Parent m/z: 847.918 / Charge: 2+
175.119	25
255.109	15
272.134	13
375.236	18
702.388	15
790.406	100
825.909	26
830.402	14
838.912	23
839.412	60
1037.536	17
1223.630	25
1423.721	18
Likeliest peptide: DRAESVSFTPTELSR - near certain
Modifications: none
Molecular formula: C71H115N21O27
Calculated monoisotopic mass: 1693.8271 Da
Share of listed intensity explained: 89%
Protein match: tRNA uridine 5-carboxymethylaminomethyl modification enzyme MnmG (mnmG, A1AXX7)
Protein positions: 474-488
Organism: Paracoccus denitrificans
Observed mass: 1693.821 Da
Order taken from the database: A3-E4, S5-V6, S7-T9, P10-E12, L13-S14
Peak annotations:
- y14²⁺, 790.41
- precursor-NH3²⁺, 839.41
- y11, 1223.63
- y1, 175.12
- precursor-H2O²⁺, 838.91
- y3, 375.24
- y13, 1423.72
- y9, 1037.54
- b2-NH3, 255.11
- y6, 702.39
- b2, 272.13

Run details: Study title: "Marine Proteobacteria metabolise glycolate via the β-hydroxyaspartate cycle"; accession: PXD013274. Species: Paracoccus denitrificans PD1222. Sample conditions: strain: PD1222; material: cells; time: mid-exponential phase; extract: SDS lysate, tryptic peptides (SP3). The digest was prepared with trypsin. What were the spectra measured on? Q Exactive.